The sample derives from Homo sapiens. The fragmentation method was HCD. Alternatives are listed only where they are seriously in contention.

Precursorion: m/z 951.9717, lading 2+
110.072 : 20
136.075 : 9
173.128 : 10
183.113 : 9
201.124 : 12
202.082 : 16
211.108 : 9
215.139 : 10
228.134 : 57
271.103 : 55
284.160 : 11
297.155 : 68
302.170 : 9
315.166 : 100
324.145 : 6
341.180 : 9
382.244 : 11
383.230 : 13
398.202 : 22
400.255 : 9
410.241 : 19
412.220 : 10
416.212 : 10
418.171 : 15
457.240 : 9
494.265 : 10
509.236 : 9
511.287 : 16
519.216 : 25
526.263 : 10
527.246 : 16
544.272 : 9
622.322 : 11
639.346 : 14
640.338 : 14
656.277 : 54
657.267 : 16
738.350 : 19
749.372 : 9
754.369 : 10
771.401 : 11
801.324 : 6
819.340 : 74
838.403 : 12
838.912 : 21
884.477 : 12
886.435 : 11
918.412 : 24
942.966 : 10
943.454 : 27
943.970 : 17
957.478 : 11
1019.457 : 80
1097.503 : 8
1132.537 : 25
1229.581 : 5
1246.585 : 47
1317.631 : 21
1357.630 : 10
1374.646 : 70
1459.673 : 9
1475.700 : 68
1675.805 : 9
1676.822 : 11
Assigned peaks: immonium H at 110.072, immonium Y at 136.075, internal SL-CO at 173.128, internal SL-H2O at 183.113, internal SL at 201.124, internal NS at 202.082, b(2)-NH3 at 211.108, internal LT at 215.139, b(2) at 228.134, y(2) at 271.103, internal SLT-H2O at 284.160, b(3)-H2O at 297.155, internal SLT at 302.170, b(3) at 315.166, b(4)-H2O at 410.241, internal NSLT at 416.212, y(3) at 418.171, b(5)-H2O at 511.287, y(4) at 519.216, b(7)-H2O at 639.346, b(7)-NH3 at 640.338, y(5) at 656.277, y(13)^2+ at 738.350, b(8)-NH3 at 754.369, b(8) at 771.401, y(6)-H2O at 801.324, y(6) at 819.340, y(15)^2+ at 838.403, y(15)^2+ isotope at 838.912, b(9) at 884.477, y(16)-H2O^2+ at 886.435, y(7) at 918.412, precursor-H2O^2+ at 942.966, precursor-NH3^2+ at 943.454, y(8) at 1019.457, y(9) at 1132.537, y(10) at 1246.585, y(11) at 1317.631, y(12)-NH3 at 1357.630, y(12) at 1374.646, y(13) at 1475.700, y(15) at 1675.805, y(15) isotope at 1676.822
Proposed peptide: INSLTGANITVYHTFHD
Confidence: 99%
PTMs: none
Precursor mass error: +0.9 ppm
Bond coverage: 14 of 16
Protein: DNA-dependent metalloprotease SPRTN (SPRTN, Q9H040)
Location: 141-157
Organism: Homo sapiens
Neutral mass: 1901.929 Da
Order taken from the database: I1-N2, H16-D17